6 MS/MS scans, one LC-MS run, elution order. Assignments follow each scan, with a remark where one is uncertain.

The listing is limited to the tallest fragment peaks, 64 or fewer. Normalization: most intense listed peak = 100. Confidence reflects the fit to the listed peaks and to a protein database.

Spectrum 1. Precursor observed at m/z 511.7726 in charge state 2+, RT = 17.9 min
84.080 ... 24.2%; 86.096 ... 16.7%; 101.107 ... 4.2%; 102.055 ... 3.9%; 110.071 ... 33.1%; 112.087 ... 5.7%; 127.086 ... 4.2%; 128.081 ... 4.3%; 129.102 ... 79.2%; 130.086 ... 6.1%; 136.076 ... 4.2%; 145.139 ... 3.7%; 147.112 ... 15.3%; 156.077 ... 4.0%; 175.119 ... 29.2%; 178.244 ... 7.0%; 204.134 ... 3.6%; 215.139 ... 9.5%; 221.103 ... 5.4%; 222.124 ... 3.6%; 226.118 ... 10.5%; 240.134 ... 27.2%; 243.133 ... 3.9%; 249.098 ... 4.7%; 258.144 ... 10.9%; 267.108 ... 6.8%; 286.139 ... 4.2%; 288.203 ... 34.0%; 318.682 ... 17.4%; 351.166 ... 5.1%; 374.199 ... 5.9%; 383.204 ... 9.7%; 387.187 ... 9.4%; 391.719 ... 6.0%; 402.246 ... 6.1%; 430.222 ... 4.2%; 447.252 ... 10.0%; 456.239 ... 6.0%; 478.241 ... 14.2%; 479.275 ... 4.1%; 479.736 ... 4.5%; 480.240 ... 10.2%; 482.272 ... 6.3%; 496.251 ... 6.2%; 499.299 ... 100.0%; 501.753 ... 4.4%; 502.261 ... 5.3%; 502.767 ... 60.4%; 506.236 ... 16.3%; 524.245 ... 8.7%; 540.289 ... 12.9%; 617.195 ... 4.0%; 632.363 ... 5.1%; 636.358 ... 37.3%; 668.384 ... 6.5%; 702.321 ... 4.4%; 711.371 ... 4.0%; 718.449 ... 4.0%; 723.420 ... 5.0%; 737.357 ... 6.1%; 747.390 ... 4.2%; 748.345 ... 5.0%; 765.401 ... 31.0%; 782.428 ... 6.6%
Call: EKEHPNIR (99%)
Calculated mass: 1021.5305 Da | Explained intensity: 64%
Peak annotations:
84.080 → imm. K-NH3
86.096 → imm. L/I
101.107 → imm. K
102.055 → a(1)+
110.071 → imm. H
112.087 → imm. R-NH3
175.119 → y(1)+
240.134 → b(2)-H2O+
249.098 → int(EH-H2O)
258.144 → b(2)+
267.108 → int(EH)
288.203 → y(2)+
318.682 → y(5)++
374.199 → y(6)-H2O++
383.204 → y(6)++
387.187 → b(3)+
402.246 → y(3)+
447.252 → y(7)++
482.272 → y(4)-NH3+
496.251 → a(4)+
499.299 → y(4)+
502.767 → p-H2O++
506.236 → b(4)-H2O+
524.245 → b(4)+
636.358 → y(5)+
747.390 → y(6)-H2O+
765.401 → y(6)+

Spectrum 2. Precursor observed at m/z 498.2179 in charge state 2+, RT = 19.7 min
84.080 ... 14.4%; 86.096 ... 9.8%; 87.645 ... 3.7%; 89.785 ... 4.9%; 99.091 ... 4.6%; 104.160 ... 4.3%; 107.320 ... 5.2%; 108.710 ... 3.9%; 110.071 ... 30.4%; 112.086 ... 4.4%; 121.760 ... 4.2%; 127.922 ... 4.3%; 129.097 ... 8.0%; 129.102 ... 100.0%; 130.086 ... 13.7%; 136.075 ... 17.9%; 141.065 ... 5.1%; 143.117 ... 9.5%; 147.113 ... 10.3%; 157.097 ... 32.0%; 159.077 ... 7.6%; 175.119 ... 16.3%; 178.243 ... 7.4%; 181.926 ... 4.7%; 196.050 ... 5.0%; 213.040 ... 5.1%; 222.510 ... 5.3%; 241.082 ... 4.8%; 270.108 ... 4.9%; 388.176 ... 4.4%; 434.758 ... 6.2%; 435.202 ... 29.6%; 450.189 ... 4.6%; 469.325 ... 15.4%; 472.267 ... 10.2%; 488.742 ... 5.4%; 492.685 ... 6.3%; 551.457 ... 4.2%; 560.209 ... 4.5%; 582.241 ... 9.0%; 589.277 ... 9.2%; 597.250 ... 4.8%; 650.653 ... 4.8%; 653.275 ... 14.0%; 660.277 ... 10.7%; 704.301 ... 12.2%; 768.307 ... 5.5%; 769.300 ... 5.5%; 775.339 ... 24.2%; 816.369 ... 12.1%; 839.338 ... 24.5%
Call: GVADAM[Oxidation]PM[Dioxidation]R (90%)
Calculated mass: 994.4212 Da | Explained intensity: 49%
Peak annotations:
112.086 → imm. R-NH3
129.102 → a(2)+
157.097 → b(2)+
175.119 → y(1)+
435.202 → y(3)+
582.241 → y(4)+
589.277 → y(5)-CH4SO+
653.275 → y(5)+
704.301 → y(6)-CH4SO+
768.307 → y(6)+
775.339 → y(7)-CH4SO+
839.338 → y(7)+

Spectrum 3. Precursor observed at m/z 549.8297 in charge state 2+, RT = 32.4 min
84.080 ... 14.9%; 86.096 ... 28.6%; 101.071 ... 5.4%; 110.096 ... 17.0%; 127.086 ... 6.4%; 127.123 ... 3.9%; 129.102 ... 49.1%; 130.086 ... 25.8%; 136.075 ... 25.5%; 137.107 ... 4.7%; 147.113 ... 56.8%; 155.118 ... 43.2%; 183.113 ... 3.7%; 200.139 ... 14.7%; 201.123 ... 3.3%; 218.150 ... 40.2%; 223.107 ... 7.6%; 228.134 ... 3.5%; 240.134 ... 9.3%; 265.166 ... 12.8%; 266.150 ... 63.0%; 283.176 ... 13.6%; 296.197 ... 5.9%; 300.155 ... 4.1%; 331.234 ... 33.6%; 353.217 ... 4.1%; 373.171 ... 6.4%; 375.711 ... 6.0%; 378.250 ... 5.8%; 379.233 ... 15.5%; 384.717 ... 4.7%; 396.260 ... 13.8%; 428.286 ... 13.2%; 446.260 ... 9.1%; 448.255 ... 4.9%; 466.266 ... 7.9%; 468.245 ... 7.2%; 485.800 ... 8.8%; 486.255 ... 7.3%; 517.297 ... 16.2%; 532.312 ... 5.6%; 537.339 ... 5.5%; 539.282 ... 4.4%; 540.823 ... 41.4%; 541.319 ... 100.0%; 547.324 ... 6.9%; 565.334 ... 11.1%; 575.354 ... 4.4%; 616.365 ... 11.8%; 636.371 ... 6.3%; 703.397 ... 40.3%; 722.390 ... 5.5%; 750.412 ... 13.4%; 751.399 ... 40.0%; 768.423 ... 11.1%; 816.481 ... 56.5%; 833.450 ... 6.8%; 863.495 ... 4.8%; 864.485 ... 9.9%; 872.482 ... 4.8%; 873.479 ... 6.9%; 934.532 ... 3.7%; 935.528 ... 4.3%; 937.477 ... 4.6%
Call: [Delta:H(2)C(2)]-QKLSVADLAK (30%)
Peak annotations:
84.080 → imm. K-NH3
86.096 → imm. L/I
101.071 → imm. Q
127.086 → a(1)+
129.102 → y(1)-H2O+
130.086 → y(1)-NH3+
147.113 → y(1)+
200.139 → y(2)-H2O+
201.123 → y(2)-NH3+
218.150 → y(2)+
265.166 → b(2)-H2O+
266.150 → b(2)-NH3+
283.176 → b(2)+
300.155 → int(ADL)
331.234 → y(3)+
373.171 → int(SVAD)
375.711 → b(7)-H2O++
378.250 → b(3)-H2O+
379.233 → b(3)-NH3+
384.717 → b(7)++
396.260 → b(3)+
428.286 → int(KLSV)
446.260 → y(4)+
466.266 → b(4)-NH3+
517.297 → y(5)+
540.823 → p-H2O++
541.319 → p-NH3++
565.334 → b(5)-NH3+
616.365 → y(6)+
636.371 → b(6)-NH3+
703.397 → y(7)+
750.412 → b(7)-H2O+
751.399 → b(7)-NH3+
768.423 → b(7)+
816.481 → y(8)+
863.495 → b(8)-H2O+
864.485 → b(8)-NH3+
934.532 → b(9)-H2O+
935.528 → b(9)-H2O+ M+1

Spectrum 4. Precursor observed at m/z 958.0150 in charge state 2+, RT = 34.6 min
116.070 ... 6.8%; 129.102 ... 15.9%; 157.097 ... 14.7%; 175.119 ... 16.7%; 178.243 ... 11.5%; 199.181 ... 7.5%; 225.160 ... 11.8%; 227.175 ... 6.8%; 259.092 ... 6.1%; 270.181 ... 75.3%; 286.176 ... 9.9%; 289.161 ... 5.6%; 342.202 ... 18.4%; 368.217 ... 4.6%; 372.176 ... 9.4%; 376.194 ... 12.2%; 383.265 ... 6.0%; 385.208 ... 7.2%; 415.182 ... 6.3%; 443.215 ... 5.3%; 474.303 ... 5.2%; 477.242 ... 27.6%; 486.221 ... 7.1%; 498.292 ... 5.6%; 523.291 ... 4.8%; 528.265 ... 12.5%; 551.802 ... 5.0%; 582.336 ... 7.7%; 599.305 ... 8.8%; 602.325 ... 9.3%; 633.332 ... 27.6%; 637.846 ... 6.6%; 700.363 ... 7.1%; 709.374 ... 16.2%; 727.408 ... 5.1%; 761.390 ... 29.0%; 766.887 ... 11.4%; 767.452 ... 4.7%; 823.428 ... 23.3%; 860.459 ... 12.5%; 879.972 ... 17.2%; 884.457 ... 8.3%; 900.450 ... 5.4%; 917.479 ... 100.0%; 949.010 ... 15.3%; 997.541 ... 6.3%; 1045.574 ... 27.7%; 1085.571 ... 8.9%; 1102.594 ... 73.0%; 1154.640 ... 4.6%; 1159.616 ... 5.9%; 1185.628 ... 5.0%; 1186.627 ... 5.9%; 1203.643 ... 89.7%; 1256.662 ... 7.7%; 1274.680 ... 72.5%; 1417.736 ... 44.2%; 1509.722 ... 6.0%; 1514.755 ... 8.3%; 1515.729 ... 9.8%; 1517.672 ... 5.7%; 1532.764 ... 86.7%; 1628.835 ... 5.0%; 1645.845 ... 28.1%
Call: GVIIDE[Methyl]ATGKGVQGVTSNR (90%)
Calculated mass: 1914.0171 Da | Explained intensity: 88%
Peak annotations:
129.102 → a(2)+
157.097 → b(2)+
175.119 → y(1)+
199.181 → int(II-CO)
227.175 → int(II)
259.092 → int(DE[Methyl])
270.181 → b(3)+
289.161 → y(2)+
342.202 → int(IID)
372.176 → int(IDE[Methyl])
376.194 → y(3)+
383.265 → b(4)+
443.215 → int(IDE[Methyl]A)
477.242 → y(4)+
498.292 → b(5)+
523.291 → y(10)++
551.802 → y(11)++
602.325 → y(12)++
633.332 → y(6)+
637.846 → y(13)++
700.363 → y(14)-H2O++
709.374 → y(14)++
761.390 → y(7)+
766.887 → y(15)++
823.428 → y(16)++
860.459 → y(8)+
879.972 → y(17)++
900.450 → y(9)-NH3+
917.479 → y(9)+
949.010 → p-H2O++
1045.574 → y(10)+
1085.571 → y(11)-NH3+
1102.594 → y(11)+
1154.640 → b(12)+
1185.628 → y(12)-H2O+
1186.627 → y(12)-NH3+
1203.643 → y(12)+
1256.662 → y(13)-H2O+
1274.680 → y(13)+
1417.736 → y(14)+
1514.755 → y(15)-H2O+
1515.729 → y(15)-NH3+
1532.764 → y(15)+
1628.835 → y(16)-NH3+
1645.845 → y(16)+

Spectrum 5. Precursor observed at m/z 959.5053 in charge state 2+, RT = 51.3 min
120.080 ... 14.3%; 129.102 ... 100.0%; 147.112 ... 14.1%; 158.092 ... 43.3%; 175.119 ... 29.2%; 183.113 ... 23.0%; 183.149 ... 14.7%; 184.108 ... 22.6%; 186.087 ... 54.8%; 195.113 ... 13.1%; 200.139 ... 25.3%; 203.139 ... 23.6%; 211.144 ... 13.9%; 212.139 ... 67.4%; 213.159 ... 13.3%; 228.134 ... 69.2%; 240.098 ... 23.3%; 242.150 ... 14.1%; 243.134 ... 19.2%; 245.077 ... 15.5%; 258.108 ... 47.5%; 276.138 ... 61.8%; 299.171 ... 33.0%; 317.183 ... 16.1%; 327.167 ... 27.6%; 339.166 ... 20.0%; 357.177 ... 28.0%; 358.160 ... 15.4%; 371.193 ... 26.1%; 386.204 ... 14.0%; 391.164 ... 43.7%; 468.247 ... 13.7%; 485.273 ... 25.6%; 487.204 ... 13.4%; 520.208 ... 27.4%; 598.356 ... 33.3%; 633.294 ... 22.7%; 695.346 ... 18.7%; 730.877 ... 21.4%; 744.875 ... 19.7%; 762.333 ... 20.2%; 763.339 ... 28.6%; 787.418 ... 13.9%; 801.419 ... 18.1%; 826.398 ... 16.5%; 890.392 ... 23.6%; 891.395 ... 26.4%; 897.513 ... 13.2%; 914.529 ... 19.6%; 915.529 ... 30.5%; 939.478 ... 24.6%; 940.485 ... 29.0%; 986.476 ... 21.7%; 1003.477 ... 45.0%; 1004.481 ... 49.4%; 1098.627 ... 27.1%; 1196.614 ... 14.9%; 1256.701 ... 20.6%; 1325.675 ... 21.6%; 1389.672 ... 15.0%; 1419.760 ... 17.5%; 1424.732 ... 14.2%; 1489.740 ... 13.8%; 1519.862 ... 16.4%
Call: M[Oxidation]KDELEQIKEQVLNAL isolated at M+1 (95%)
Calculated mass: 1915.9925 Da | Explained intensity: 39%
Peak annotations:
203.139 → y(2)+
212.139 → b(2)-CH4SO+
276.138 → b(2)+
299.171 → y(3)-H2O+
317.183 → y(3)+
327.167 → b(3)-CH4SO+
391.164 → b(3)+
520.208 → b(4)+
633.294 → b(5)+
762.333 → b(6)+
763.339 → b(6)+ M+1
826.398 → b(7)-CH4SO+
890.392 → b(7)+
891.395 → b(7)+ M+1
914.529 → y(8)+
915.529 → y(8)+ M+1
939.478 → b(8)-CH4SO+
940.485 → b(8)-CH4SO+ M+1
1003.477 → b(8)+
1004.481 → b(8)+ M+1
1196.614 → b(10)-CH4SO+

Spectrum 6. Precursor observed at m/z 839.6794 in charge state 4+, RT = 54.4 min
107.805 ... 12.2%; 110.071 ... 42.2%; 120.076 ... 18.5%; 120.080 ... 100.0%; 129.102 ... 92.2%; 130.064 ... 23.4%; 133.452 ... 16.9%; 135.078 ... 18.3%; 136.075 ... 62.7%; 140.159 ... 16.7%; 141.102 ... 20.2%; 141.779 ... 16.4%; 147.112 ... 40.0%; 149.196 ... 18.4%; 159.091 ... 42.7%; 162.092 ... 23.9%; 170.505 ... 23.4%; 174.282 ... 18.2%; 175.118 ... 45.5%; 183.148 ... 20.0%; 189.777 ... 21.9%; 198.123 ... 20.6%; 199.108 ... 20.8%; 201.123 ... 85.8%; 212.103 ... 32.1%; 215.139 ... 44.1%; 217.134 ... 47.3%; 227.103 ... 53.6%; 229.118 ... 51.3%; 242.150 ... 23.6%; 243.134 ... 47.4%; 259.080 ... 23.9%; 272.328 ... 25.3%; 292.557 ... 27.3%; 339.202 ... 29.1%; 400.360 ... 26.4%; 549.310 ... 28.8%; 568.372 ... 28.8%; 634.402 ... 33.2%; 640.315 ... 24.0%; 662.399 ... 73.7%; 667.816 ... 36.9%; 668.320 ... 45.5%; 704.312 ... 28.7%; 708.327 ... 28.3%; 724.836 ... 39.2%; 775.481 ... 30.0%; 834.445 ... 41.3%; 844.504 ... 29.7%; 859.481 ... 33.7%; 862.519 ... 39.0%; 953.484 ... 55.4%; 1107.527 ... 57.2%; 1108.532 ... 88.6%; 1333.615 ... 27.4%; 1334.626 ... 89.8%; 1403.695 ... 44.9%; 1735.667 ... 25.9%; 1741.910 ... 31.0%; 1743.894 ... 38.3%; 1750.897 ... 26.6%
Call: HVALGALISPFGGFDMPIQYSSIIDEHNAVR isolated at M+1 (90%)
Calculated mass: 3353.6867 Da | Explained intensity: 29%
Peak annotations:
110.071 → imm. H
120.080 → imm. F
136.075 → imm. Y
175.118 → y(1)+
242.150 → int(ALG)
339.202 → int(PIQ)
549.310 → b(6)+
634.402 → a(7)+
662.399 → b(7)+
775.481 → b(8)+
844.504 → b(9)-H2O+
862.519 → b(9)+
953.484 → y(8)+
1403.695 → y(12)+
1741.910 → y(15)+

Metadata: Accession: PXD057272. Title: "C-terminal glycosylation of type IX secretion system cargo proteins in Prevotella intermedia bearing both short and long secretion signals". Sample: Prevotella intermedia ATCC 25611 = DSM 20706. Sample conditions: strain: ATCC 25611; medium: brain-heart infusion and tryptic soy broth with hemin, vitamin K and cysteine; time: 24 h growth. The peptides result from digestion with trypsin. Which instrument? Orbitrap Fusion Lumos.